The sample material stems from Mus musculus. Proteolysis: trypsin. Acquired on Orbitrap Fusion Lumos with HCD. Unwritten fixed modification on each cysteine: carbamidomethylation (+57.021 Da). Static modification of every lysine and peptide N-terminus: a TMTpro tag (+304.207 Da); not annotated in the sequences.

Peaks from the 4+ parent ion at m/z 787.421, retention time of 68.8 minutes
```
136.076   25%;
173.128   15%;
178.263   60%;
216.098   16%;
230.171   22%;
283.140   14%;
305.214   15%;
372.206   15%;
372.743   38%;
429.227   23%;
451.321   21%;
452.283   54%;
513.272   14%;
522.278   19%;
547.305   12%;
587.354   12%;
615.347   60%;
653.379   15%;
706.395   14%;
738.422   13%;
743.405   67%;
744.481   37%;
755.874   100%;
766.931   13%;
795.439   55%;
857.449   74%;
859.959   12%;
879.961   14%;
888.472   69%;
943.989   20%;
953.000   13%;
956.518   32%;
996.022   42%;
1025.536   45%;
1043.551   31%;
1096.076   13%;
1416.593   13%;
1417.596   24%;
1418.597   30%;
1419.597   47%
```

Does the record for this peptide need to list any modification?
No, there is none to report.

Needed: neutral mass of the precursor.
M = (m/z − 1.00728) × 4 = 3145.655 Da.

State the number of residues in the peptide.
Number of residues: 22.

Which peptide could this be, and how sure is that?
FYQNVSISQGEGGFEINLDHRK (very high)

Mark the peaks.
136.076 Imm-Y, 216.098 internal SQ, 305.214 tag ion, 372.743 y_3^2, 451.321 y_1, 452.283 b_1, 522.278 internal LDHR, 587.354 a_2, 615.347 b_2, 738.422 y_9^2, 743.405 b_3, 744.481 y_3, 766.931 y_10^2, 795.439 y_11^2, 857.449 b_4, 859.959 y_12^2, 879.961 y_13-NH3^2, 888.472 y_13^2, 943.989 y_14-NH3^2, 956.518 b_5, 996.022 y_15^2, 1025.536 b_6-H2O, 1043.551 b_6, 1096.076 y_17^2

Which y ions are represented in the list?
y1, y3, y9, y10, y11, y12, y13, y15 and y17.

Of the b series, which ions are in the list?
b1, b2, b3, b4, b5 and b6.

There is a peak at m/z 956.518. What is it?
The identity of the m/z 956.518 peak is b_5: the first 5 residues (FYQNV), charge 1+.